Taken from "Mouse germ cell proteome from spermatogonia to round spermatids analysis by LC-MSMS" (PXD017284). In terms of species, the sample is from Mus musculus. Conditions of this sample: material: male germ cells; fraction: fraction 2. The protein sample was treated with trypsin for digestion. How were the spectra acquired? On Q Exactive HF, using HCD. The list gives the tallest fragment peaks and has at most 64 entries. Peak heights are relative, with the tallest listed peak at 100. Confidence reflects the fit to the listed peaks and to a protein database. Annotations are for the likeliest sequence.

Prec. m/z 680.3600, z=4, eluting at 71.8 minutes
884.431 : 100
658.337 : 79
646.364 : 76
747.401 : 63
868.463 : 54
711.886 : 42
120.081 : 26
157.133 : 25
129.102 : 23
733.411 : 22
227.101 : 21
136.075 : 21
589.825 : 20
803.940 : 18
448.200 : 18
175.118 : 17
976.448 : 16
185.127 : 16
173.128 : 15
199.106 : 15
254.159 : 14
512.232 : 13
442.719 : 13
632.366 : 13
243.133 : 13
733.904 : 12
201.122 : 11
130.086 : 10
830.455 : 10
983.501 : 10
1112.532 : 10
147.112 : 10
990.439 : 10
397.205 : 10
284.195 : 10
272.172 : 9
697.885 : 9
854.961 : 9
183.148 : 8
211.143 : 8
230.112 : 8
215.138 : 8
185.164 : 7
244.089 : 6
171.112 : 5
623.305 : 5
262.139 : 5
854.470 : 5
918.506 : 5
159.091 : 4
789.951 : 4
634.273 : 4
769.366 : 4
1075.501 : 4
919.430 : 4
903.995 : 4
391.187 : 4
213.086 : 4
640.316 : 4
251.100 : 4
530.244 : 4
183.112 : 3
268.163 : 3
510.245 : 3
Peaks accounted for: y8 = 884.431; y6 = 658.337; b12^2 = 646.364; b14^2 = 747.401; b16^2 = 868.463; b13^2 = 711.886; AL-CO internal = 157.133; y1-H2O = 129.102; PE internal = 227.101; b11^2 = 589.825; b15^2 = 803.940; y4 = 448.200; AL internal = 185.127; PE-CO internal = 199.106; b2 = 254.159; PLGED internal = 512.232; y8^2 = 442.719; LE internal = 243.133; y1-NH3 = 130.086; b7 = 830.455; y9 = 983.501; y10 = 1112.532; y1 = 147.112; EPLG internal = 397.205; PL-CO internal = 183.148; PL internal = 211.143; LE-CO internal = 215.138; GL internal = 171.112; PEPLGE internal = 623.305; y2 = 262.139; y7-H2O = 769.366; y12-NH3^2 = 640.316; PGL internal = 268.163
Suggested sequence: PRPPRPEPPPGLMALEVPEPLGEDK
Estimated confidence: almost certain, 99%
Chemical formula: C122H196N32O36S | Precursor error: -3.7 ppm | Cleavages seen: 13 of 24 | Source protein: RNA-binding protein 42 (Rbm42, Q91V81) | Location: 322-346 | Protein's organism: Mus musculus | Stretches of unproven order: P1-R2, P3-E7, P8-G11, P18-E19, P20-L21, G22-E23